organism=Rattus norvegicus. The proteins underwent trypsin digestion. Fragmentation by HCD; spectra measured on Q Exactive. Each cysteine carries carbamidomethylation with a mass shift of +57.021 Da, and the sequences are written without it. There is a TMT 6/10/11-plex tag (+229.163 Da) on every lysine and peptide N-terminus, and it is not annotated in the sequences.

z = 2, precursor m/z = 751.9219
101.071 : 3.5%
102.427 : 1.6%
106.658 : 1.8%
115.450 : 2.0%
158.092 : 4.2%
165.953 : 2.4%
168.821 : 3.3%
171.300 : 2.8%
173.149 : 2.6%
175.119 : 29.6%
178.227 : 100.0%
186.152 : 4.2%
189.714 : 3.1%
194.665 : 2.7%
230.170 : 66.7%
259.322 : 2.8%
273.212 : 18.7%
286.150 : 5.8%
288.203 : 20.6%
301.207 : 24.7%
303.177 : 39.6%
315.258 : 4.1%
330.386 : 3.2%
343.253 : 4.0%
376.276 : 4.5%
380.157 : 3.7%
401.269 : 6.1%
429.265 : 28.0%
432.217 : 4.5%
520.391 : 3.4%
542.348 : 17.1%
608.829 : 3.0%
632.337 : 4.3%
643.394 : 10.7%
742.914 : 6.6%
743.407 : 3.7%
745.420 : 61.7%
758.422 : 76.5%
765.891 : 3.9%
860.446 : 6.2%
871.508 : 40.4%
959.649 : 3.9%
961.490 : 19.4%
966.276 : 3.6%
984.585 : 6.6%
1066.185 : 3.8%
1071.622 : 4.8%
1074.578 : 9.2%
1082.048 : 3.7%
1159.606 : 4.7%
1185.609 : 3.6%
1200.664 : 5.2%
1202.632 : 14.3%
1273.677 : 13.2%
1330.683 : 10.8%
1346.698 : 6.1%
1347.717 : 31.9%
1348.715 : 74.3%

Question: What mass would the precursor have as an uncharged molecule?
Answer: 1501.829 Da, the result of (m/z minus 1.00728) times 2.

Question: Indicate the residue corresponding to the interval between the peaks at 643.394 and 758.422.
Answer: That is a gap of 115.028, so it matches aspartate (D) (residue mass 115.027).

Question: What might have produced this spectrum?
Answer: AQLTDLLSEQR, 0.99

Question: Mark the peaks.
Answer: immonium Q = 101.071, y1-NH3 = 158.092, y1 = 175.119, whole tag = 230.170, a1 = 273.212, y2-NH3 = 286.150, b1 = 301.207, y2 = 303.177, a2 = 401.269, b2 = 429.265, y3 = 432.217, b3 = 542.348, y5 = 632.337, b4 = 643.394, p-H2O^2 = 742.914, p-NH3^2 = 743.407, y6 = 745.420, b5 = 758.422, y7 = 860.446, b6 = 871.508, y8 = 961.490, b7 = 984.585, b8 = 1071.622, y9 = 1074.578, y10-NH3 = 1185.609, b9 = 1200.664, y10 = 1202.632